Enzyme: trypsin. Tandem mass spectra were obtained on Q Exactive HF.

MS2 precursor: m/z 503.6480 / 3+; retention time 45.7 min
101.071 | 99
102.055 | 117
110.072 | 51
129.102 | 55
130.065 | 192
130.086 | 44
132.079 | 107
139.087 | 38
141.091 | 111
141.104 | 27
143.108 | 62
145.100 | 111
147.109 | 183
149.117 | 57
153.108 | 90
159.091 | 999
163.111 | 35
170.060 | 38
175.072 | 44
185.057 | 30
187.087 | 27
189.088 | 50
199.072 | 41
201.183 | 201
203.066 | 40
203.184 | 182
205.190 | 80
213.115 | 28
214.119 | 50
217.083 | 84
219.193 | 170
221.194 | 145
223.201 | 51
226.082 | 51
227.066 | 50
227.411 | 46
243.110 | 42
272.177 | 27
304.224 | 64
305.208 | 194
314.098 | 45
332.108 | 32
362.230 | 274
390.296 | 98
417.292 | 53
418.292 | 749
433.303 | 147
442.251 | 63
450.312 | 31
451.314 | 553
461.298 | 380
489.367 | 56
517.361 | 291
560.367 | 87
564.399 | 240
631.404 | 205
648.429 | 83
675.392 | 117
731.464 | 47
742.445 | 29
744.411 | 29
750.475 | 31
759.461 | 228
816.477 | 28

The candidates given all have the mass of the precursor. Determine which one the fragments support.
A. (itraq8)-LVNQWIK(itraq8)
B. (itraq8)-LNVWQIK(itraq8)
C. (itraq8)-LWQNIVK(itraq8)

Candidate A. b and y ions matched in the spectrum: 7 for A, 4 for B and 2 for C.

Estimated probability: 0.98
Peak assignments: 101.071 is Imm-Q | 159.091 is Imm-W | 214.119 is internal VN | 305.208 is whole tag | 390.296 is a(1) | 418.292 is b(1) | 433.303 is y(1)-18 | 451.314 is y(1) | 489.367 is a(2) | 517.361 is b(2) | 564.399 is y(2) | 631.404 is b(3) | 731.464 is a(4) | 750.475 is y(3) | 759.461 is b(4)